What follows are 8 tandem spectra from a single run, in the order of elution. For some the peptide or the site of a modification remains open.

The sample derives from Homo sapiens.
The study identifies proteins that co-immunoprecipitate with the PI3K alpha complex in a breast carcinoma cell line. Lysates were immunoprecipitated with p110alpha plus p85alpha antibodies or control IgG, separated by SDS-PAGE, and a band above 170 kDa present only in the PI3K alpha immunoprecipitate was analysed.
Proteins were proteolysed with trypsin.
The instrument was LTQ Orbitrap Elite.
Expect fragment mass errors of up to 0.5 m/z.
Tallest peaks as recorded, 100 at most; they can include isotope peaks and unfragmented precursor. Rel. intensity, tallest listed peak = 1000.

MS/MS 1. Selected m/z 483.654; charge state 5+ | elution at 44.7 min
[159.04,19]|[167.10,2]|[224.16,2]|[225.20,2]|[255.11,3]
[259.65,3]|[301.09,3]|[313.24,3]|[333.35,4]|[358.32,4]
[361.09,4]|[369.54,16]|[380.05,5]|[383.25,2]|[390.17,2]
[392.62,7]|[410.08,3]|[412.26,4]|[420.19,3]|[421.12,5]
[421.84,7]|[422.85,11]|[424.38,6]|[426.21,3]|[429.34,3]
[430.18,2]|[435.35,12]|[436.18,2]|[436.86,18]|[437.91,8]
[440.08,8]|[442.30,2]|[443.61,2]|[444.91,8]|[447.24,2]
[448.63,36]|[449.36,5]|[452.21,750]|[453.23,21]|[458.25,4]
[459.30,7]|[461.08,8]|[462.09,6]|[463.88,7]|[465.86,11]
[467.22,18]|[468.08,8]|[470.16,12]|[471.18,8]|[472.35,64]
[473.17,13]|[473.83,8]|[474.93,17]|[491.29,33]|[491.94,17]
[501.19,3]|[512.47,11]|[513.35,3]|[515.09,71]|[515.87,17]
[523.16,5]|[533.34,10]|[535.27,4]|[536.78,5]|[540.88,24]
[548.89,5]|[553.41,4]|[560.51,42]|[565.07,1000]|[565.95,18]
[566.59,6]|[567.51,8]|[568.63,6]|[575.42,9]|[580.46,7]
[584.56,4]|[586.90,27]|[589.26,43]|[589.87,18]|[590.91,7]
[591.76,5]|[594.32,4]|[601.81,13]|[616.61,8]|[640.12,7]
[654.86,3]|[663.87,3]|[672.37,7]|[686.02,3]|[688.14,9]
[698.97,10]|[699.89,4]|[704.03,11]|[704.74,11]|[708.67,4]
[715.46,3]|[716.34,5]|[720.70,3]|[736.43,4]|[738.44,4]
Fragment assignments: no ion series assigned
First choice: MNSVVALDLAISKETDAFQPHK
Match probability: 0.60
Next best: none in contention
Observed mass: 2413.234 Da

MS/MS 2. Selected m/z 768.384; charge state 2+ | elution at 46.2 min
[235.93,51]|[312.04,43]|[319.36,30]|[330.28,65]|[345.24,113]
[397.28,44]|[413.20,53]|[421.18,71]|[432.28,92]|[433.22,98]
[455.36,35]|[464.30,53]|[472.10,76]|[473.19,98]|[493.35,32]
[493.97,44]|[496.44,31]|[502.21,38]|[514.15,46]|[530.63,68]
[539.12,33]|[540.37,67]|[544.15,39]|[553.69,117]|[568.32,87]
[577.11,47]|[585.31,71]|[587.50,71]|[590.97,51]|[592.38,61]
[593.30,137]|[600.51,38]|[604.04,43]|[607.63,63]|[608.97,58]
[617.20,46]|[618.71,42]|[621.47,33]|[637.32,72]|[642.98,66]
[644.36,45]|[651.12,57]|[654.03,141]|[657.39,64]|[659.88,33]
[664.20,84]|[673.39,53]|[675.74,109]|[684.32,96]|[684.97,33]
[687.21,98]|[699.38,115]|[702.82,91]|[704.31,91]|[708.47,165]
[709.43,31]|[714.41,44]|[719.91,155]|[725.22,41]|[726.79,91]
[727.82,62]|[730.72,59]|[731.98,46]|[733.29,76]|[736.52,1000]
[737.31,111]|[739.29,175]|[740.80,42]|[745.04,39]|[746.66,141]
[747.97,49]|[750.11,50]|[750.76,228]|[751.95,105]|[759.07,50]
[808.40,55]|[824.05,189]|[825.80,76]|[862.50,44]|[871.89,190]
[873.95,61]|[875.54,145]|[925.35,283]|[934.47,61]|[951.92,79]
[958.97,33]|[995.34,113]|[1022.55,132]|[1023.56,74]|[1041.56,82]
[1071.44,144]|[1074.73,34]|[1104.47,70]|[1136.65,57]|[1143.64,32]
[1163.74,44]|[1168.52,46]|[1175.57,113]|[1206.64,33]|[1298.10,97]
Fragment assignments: 345.24 -> y3 +PTK, 432.28 -> y4 +S, 708.47 -> y6 +M(ox)E, 1022.55 -> y9 +AKD, 1206.64 -> y11 +AL, 330.28 -> b3 +TEV, 585.31 -> b6 +ALA, 1104.47 -> b10, 934.47 -> y8-NH3, 496.44 -> b5-H2O, 568.32 -> y10^2+ or b6-NH3, 709.43 -> y6 isotope, 1023.56 -> y9 isotope
First choice: TEVALAKDM(ox)ESPTK
Match probability: 0.90
Next best: none in contention
Chemical formula: C64H110N16O25S
Monoisotopic mass: 1534.7549 Da
Bonds covered: 6 of 13
Protein: Microtubule-associated protein 4 (MAP4, P27816)
Residues: 270-283
Observed mass: 1534.753 Da

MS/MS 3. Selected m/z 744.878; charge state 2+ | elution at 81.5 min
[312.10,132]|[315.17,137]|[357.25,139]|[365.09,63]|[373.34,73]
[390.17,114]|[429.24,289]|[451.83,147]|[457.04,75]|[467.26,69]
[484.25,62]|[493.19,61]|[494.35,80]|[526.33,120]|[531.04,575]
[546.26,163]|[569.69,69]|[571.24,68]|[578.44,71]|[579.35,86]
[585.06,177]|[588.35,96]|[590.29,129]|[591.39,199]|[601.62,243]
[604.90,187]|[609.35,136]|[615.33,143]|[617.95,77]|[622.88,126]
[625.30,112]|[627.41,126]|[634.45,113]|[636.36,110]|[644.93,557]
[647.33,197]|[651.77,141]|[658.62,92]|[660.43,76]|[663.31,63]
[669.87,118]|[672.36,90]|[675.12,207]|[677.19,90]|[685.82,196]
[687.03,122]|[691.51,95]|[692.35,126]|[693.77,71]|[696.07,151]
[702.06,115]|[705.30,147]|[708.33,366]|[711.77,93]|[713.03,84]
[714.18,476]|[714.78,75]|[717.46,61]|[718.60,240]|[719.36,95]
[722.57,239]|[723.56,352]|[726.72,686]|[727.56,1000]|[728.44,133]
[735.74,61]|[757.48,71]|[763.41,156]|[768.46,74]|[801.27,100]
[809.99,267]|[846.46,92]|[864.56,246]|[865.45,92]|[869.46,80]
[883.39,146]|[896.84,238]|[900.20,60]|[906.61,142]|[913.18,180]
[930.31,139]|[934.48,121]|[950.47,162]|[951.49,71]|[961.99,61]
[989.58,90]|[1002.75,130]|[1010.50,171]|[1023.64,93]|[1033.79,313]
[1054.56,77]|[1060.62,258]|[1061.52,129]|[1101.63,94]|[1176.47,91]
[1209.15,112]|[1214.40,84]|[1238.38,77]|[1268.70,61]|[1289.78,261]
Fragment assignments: 591.39 -> y5, 763.41 -> y7 +GD, 864.56 -> y8 +T, 1060.62 -> y10 +PV, 531.04 -> y10^2+, 588.35 -> y11^2+ +D, 644.93 -> y12^2+ +L, 429.24 -> b4, 526.33 -> b5 +P, 625.30 -> b6 +V, 726.72 -> b7 +T, 708.33 -> b7-H2O, 865.45 -> y8 isotope, 1061.52 -> y10 isotope
First choice: TVLDPVTGDLSDTR
Match probability: 0.50
Next best: none in contention
Observed mass: 1487.741 Da

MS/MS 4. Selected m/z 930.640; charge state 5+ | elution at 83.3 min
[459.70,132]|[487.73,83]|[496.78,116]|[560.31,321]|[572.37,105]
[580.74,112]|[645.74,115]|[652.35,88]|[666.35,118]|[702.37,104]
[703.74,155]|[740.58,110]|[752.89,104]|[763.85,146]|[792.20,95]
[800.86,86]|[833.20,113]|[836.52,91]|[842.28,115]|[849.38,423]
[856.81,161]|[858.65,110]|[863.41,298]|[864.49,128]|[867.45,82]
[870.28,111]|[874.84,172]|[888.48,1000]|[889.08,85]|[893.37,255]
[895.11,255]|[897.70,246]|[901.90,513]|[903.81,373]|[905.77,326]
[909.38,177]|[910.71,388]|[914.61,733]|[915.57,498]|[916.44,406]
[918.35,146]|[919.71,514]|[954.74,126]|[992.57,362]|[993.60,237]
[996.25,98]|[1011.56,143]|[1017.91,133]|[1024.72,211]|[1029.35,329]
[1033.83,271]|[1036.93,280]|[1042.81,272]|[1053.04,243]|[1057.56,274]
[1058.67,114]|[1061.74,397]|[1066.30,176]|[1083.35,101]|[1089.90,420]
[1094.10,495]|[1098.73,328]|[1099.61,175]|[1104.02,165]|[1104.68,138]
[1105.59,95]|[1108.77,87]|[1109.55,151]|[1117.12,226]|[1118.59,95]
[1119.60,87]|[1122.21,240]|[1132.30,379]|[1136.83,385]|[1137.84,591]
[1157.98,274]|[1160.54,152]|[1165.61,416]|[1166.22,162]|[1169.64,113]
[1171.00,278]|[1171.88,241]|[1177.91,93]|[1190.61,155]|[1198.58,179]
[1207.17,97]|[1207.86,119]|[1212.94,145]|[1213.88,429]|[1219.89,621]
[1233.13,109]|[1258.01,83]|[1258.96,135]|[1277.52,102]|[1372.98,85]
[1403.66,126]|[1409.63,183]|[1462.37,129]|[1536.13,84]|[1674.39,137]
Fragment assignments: no ion series assigned
First choice: unidentified
Observed mass: 4648.164 Da

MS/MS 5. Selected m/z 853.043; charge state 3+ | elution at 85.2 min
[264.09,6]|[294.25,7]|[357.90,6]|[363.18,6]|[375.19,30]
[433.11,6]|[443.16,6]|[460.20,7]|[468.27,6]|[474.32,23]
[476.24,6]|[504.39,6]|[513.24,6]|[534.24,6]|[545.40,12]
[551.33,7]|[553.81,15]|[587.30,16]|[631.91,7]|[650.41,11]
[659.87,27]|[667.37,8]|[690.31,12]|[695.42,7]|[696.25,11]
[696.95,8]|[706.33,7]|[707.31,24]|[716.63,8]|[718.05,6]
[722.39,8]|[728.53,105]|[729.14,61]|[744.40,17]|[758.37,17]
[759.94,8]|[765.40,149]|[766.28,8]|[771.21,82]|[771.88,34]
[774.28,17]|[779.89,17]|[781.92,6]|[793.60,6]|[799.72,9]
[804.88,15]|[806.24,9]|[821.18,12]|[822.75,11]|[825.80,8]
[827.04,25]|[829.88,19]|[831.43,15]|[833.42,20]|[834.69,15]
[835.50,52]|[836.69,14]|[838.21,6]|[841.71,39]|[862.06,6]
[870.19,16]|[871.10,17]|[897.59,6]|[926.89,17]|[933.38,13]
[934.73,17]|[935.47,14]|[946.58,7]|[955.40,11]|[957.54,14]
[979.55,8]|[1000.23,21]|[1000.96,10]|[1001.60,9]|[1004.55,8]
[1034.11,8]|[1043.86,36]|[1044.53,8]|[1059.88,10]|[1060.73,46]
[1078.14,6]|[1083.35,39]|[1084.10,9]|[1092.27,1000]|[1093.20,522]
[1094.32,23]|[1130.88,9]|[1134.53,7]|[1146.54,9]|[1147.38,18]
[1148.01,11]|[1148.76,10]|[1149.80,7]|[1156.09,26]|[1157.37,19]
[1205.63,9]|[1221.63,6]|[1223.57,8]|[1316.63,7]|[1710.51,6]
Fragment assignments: 474.32 -> y4, 659.87 -> y11^2+, 1000.23 -> y17^2+, 1043.86 -> y18^2+ +S, 1092.27 -> y19^2+ +P, 728.53 -> y19^3+, 1156.09 -> y20^2+ +Q, 771.21 -> y20^3+, 375.19 -> b3 +DMQ, 765.40 -> y20-H2O^3+ or y20-NH3^3+
First choice: DMQPSMESDM(ox)ALVKDM(ox)ELPTEK
Match probability: 0.75
Next best: DMQPSM(ox)ESDMALVKDM(ox)ELPTEK (0.15)
The site of the modification is ambiguous.
Protein: Microtubule-associated protein 4 (MAP4, P27816)
Residues: 291-312
Observed mass: 2556.107 Da

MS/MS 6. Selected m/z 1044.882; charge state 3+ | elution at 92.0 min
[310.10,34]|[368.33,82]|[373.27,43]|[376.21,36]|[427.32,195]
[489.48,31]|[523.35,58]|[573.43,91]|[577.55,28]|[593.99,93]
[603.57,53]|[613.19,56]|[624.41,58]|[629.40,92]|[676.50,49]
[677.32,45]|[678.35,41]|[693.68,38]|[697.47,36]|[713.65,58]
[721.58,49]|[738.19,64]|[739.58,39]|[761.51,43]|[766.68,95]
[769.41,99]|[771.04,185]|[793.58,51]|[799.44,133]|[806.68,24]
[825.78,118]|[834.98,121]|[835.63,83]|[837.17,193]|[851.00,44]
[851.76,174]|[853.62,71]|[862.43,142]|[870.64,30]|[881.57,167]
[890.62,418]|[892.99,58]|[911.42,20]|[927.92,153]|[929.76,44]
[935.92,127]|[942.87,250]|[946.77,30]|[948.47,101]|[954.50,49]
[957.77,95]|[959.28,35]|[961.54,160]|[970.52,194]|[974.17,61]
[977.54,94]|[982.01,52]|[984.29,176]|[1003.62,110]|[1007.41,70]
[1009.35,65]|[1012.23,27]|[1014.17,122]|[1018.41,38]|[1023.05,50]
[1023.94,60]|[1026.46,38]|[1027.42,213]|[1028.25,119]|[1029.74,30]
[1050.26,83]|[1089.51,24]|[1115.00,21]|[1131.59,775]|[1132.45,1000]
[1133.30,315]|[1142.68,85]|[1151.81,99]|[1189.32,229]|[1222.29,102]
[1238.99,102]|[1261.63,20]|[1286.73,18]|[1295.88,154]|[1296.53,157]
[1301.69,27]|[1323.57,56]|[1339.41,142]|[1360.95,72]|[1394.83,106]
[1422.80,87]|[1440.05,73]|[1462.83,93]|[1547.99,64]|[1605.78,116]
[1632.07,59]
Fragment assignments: no ion series assigned
First choice: no confident match
Observed mass: 3131.624 Da

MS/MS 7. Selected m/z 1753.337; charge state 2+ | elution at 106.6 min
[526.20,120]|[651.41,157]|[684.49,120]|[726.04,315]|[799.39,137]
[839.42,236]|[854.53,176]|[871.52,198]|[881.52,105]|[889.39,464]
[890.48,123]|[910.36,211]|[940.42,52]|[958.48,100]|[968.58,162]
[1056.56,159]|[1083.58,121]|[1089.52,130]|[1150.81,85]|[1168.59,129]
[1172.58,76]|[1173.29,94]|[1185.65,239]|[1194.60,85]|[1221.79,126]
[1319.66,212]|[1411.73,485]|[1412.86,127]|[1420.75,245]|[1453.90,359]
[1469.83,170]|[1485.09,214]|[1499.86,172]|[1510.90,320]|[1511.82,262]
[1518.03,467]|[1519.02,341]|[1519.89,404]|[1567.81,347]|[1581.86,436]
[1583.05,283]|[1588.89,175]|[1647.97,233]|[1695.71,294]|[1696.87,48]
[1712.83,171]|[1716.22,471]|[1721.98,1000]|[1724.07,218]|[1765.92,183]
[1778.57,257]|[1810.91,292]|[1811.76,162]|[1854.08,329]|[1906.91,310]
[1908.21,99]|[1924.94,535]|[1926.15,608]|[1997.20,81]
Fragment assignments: 889.39 -> y9, 1089.52 -> y11 +IS, 1581.86 -> y15, 1724.07 -> y17 +AA, 1810.91 -> y18 +S, 839.42 -> b8, 968.58 -> b9 +E, 1168.59 -> b11 +SL, 1411.73 -> b13 +QD, 1510.90 -> b14 +V, 1567.81 -> b15 +G, 1695.71 -> b16 +Q, 1854.08 -> b18 +SA, 1924.94 -> b19 +A, 871.52 -> y9-H2O, 958.48 -> y10-H2O, 1765.92 -> b17-NH3, 1906.91 -> b19-H2O, 940.42 -> a9, 890.48 -> y9 isotope, 1412.86 -> b13 isotope, 1511.82 -> b14 isotope, 1583.05 -> y15 isotope, 1696.87 -> b16 isotope, 1811.76 -> y18 isotope
First choice: GISEDSHLESLQDVGQSAAPTFM(ox)ISPETVTGTGK
Match probability: 0.90
Next best: none in contention
Chemical formula: C148H237N39O57S
Monoisotopic mass: 3504.6566 Da
Bonds covered: 12 of 33
Protein: Microtubule-associated protein 4 (MAP4, P27816)
Residues: 600-633
Observed mass: 3504.659 Da

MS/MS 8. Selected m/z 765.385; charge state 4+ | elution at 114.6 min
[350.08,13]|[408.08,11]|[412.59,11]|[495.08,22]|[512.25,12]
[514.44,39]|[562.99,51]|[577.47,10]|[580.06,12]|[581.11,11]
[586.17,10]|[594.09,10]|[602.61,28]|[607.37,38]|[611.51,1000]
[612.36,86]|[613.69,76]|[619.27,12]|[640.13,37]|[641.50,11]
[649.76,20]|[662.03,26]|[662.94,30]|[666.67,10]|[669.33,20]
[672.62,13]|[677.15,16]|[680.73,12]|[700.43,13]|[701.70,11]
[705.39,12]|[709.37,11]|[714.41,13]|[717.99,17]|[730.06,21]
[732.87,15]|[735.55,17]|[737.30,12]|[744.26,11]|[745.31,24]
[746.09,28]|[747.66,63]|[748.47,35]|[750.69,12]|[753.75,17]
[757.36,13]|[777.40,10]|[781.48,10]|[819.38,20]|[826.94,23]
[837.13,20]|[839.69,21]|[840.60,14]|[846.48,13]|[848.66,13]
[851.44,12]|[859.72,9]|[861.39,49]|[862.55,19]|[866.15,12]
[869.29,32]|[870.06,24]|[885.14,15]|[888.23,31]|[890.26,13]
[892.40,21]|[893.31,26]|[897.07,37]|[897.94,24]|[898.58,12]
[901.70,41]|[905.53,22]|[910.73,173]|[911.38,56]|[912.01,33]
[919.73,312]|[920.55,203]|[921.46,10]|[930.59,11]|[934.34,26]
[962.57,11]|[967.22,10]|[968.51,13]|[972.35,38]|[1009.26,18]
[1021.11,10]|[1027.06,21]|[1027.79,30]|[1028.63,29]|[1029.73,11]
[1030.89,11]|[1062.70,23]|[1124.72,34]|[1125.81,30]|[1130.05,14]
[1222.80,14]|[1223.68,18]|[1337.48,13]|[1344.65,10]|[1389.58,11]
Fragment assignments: 514.44 -> y9^2+, 1124.72 -> y10 +P, 562.99 -> y10^2+, 611.51 -> y11^2+ +P, 662.03 -> y12^2+ +T, 1027.06 -> y19^2+, 919.73 -> b17^2+, 910.73 -> b17-H2O^2+, 1125.81 -> y10 isotope
First choice: DM(ox)SPLSETEM(ox)ALGKDVTPPPETEVVLIK
Match probability: 0.90
Next best: none in contention
Chemical formula: C132H220N30O48S2
Monoisotopic mass: 3057.5138 Da
Bonds covered: 5 of 27
Protein: Microtubule-associated protein 4 (MAP4, P27816)
Residues: 505-532
Observed mass: 3057.511 Da